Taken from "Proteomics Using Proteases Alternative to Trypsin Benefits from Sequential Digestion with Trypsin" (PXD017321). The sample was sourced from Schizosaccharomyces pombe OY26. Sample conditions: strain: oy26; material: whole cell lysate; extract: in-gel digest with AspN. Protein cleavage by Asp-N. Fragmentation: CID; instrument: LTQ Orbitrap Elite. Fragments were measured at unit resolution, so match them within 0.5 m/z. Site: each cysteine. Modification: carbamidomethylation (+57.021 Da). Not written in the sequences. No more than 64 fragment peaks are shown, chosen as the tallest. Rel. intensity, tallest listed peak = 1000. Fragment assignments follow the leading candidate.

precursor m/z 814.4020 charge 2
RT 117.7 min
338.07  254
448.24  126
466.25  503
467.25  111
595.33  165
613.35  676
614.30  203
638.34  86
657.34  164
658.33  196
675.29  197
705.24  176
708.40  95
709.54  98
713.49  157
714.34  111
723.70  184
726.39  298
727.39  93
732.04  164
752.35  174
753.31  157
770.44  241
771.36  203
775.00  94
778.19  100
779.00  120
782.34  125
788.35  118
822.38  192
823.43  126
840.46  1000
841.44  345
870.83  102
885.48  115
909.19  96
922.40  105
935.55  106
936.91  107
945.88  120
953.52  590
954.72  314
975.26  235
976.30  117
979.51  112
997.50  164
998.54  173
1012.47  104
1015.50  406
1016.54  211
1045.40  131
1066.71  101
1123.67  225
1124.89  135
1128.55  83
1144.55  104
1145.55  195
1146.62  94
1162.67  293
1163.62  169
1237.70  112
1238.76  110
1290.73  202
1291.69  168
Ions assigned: 338.07 (y3 +N(+0.98)GF) | 466.25 (y4 +K) | 613.35 (y5 +F) | 726.39 (y6 +L) | 840.46 (y7 +N) | 953.52 (y8 +I) | 1066.71 (y9 +L) | 1123.67 (y10 +G) | 1237.70 (y11 +N) | 713.49 (y13^2+ +ST) | 675.29 (b7) | 788.35 (b8 +I) | 1015.50 (b10 +NL) | 1162.67 (b11 +F) | 1290.73 (b12 +K) | 448.24 (y4-H2O) | 595.33 (y5-H2O) | 708.40 (y6-H2O) | 657.34 (b7-H2O) | 658.33 (b7-NH3) | 770.44 (b8-H2O) | 885.48 (b9-NH3) | 997.50 (b10-H2O) | 998.54 (b10-NH3) | 1144.55 (b11-H2O) | 1145.55 (b11-NH3) | 467.25 (y4 iso1) | 614.30 (y5 iso1) | 727.39 (y6 iso1) | 841.44 (y7 iso1) | 1016.54 (b10 iso1) | 1146.62 (b11-NH3 iso1) | 1163.62 (b11 iso1) | 1238.76 (y11 iso1) | 1291.69 (b12 iso1)
Interpretation: DSSTNGLINLFKN(+0.98)GF [0.95]
Mods: deamidation on N13; Calculated monoisotopic mass: 1626.7890 Da; Share of listed intensity explained: 68%; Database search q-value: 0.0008; Protein match: Glucose-6-phosphate isomerase (pgi1, P78917); Location: 536-550; Order not shown by the fragments: D1-S2, S3-T4, N13-F15